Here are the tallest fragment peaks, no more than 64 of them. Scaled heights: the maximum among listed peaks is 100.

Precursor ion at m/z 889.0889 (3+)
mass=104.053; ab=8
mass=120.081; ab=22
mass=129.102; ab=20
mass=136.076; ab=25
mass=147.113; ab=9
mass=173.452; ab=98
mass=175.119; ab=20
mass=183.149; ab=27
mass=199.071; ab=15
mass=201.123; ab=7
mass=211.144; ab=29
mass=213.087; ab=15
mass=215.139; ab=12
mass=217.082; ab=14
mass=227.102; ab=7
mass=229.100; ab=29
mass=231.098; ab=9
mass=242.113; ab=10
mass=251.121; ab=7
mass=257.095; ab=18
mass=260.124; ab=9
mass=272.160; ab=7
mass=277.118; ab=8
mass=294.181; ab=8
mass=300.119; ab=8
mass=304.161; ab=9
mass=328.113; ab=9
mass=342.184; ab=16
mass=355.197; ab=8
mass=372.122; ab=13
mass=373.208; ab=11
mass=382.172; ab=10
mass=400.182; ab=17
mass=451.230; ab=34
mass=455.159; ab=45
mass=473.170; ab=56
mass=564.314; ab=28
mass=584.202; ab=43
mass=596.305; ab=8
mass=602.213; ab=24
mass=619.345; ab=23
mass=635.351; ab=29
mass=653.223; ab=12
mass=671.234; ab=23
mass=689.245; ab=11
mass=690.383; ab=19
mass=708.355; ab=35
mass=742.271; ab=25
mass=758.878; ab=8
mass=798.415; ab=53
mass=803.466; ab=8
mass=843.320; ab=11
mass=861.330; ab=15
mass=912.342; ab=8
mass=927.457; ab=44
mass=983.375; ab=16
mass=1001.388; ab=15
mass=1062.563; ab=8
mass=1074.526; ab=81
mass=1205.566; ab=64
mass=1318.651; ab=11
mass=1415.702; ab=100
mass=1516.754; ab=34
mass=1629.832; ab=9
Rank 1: C[+57.0215]IDTESATSAITPIMFEYALFER, probability 0.99
Chemical formula: C118H181N27O39S2
Monoisotopic mass: 2664.2451 Da
Error: -0.1 ppm
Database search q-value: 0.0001
Protein match: Phosphate acetyltransferase (pta, A0AA86DY27)
Observed mass: 2664.245 Da
Peaks accounted for:
mass=104.053; ab=8; ann=imm M
mass=120.081; ab=22; ann=imm F
mass=129.102; ab=20; ann=unknown
mass=136.076; ab=25; ann=imm Y
mass=147.113; ab=9; ann=unknown
mass=173.452; ab=98; ann=unknown
mass=175.119; ab=20; ann=y1
mass=183.149; ab=27; ann=int. PI-CO
mass=199.071; ab=15; ann=int. DT-H2O
mass=201.123; ab=7; ann=unknown
mass=211.144; ab=29; ann=int. PI
mass=213.087; ab=15; ann=int. TE-H2O
mass=215.139; ab=12; ann=int. IT
mass=217.082; ab=14; ann=int. DT
mass=227.102; ab=7; ann=unknown
mass=229.100; ab=29; ann=unknown
mass=231.098; ab=9; ann=int. TE
mass=242.113; ab=10; ann=int. SAT-H2O
mass=251.121; ab=7; ann=unknown
mass=257.095; ab=18; ann=unknown
mass=260.124; ab=9; ann=int. SAT
mass=272.160; ab=7; ann=int. SAI
mass=277.118; ab=8; ann=int. FE
mass=294.181; ab=8; ann=unknown
mass=300.119; ab=8; ann=unknown
mass=304.161; ab=9; ann=y2
mass=328.113; ab=9; ann=unknown
mass=342.184; ab=16; ann=int. PIM
mass=355.197; ab=8; ann=unknown
mass=372.122; ab=13; ann=unknown
mass=373.208; ab=11; ann=int. TSAI
mass=382.172; ab=10; ann=unknown
mass=400.182; ab=17; ann=unknown
mass=451.230; ab=34; ann=y3
mass=455.159; ab=45; ann=unknown
mass=473.170; ab=56; ann=unknown
mass=564.314; ab=28; ann=y4
mass=584.202; ab=43; ann=unknown
mass=596.305; ab=8; ann=unknown
mass=602.213; ab=24; ann=unknown
mass=619.345; ab=23; ann=unknown
mass=635.351; ab=29; ann=y5
mass=653.223; ab=12; ann=unknown
mass=671.234; ab=23; ann=unknown
mass=689.245; ab=11; ann=unknown
mass=690.383; ab=19; ann=unknown
mass=708.355; ab=35; ann=y11++
mass=742.271; ab=25; ann=unknown
mass=758.878; ab=8; ann=y12++
mass=798.415; ab=53; ann=y6
mass=803.466; ab=8; ann=unknown
mass=843.320; ab=11; ann=unknown
mass=861.330; ab=15; ann=unknown
mass=912.342; ab=8; ann=unknown
mass=927.457; ab=44; ann=y7
mass=983.375; ab=16; ann=unknown
mass=1001.388; ab=15; ann=unknown
mass=1062.563; ab=8; ann=unknown
mass=1074.526; ab=81; ann=y8
mass=1205.566; ab=64; ann=y9
mass=1318.651; ab=11; ann=y10
mass=1415.702; ab=100; ann=y11
mass=1516.754; ab=34; ann=y12
mass=1629.832; ab=9; ann=y13

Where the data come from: Species listed for the study: Sulfurospirillum multivorans and Sulfurospirillum cavolei NBRC 109482. Experimental condition: material: cells; extract: crude extract, short SDS gel cleanup. The proteins underwent trypsin digestion. The mass spectrometer used was Orbitrap Fusion, with HCD as the fragmentation method.